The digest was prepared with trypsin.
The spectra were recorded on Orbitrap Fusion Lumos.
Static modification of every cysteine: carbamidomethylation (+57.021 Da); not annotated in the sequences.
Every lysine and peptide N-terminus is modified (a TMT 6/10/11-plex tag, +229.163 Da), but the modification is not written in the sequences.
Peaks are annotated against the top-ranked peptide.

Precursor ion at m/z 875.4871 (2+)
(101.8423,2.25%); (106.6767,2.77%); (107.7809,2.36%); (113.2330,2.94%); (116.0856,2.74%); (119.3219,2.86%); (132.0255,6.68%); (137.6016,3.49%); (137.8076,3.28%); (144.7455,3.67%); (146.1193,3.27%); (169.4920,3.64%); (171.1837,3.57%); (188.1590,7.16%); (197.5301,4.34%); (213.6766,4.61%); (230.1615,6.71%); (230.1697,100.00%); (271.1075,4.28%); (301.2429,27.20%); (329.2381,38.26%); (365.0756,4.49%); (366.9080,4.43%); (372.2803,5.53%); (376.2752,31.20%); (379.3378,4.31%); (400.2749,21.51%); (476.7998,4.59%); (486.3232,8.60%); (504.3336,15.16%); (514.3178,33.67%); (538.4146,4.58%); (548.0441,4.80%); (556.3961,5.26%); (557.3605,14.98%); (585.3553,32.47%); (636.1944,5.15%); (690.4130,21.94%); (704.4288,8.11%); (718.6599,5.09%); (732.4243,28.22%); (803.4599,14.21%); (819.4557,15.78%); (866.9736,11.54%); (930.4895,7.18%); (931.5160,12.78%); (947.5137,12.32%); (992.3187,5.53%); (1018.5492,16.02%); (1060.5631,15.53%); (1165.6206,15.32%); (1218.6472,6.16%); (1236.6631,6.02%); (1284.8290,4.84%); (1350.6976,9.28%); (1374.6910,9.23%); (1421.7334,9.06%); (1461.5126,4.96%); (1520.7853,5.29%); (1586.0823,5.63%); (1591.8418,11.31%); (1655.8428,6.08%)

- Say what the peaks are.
  230.1697 (intact tag); 301.2429 (a1); 329.2381 (b1); 372.2803 (a2); 376.2752 (y1); 400.2749 (b2); 486.3232 (a3); 504.3336 (y2); 514.3178 (b3); 557.3605 (a4); 585.3553 (b4); 690.4130 (y3); 704.4288 (a5); 732.4243 (b5); 803.4599 (b6); 819.4557 (y4); 866.9736 (p-NH3 2+); 930.4895 (y5-NH3); 931.5160 (b7); 947.5137 (y5); 1018.5492 (y6); 1060.5631 (b8); 1165.6206 (y7); 1218.6472 (y8-H2O); 1236.6631 (y8); 1350.6976 (y9); 1374.6910 (b10); 1421.7334 (y10)

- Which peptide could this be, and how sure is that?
  - VANAFAQEWQK, 99%

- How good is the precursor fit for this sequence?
  Calculation gives m/z 875.4881, hence an error of -1.1 ppm.